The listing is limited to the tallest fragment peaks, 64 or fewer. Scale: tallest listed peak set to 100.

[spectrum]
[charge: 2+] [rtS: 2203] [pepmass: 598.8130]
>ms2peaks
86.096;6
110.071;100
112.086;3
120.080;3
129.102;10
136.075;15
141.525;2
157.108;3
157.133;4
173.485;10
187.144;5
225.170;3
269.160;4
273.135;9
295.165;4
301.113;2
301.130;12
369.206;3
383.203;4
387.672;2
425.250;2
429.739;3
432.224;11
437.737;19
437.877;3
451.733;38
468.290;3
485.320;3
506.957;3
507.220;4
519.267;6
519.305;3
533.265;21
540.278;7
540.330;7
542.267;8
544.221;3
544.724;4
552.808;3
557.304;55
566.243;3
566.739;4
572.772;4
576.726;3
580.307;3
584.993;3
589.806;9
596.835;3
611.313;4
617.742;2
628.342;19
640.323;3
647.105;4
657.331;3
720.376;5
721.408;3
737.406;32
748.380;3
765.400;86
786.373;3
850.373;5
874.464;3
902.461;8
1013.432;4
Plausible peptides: {"RLTADAHHYL": "firm, 99%"}
Precursor error: +1.4 ppm | Intensity explained: 72% | Backbone bonds with an ion: 5 of 9 | Residues the ladder does not order: R1-D5
Interpreted peaks:
110.071,imm(H)
765.400,b7
557.304,b5
451.733,b8^2+
737.406,a7
533.265,b9^2+
628.342,b6
136.075,imm(Y)
301.130,internal-HY
432.224,y3
273.135,internal-HY-CO
589.806,precursor-H2O^2+
902.461,b8
540.278,b5-NH3
86.096,imm(L/I)
295.165,y2
383.203,b7^2+
611.313,b6-NH3
748.380,b7-NH3
112.086,imm(R-NH3)
640.323,y5
874.464,a8
425.250,b4-NH3

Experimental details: Sample organism: Homo sapiens. No protease was added before measurement. Fragmentation: HCD; instrument: Orbitrap Fusion.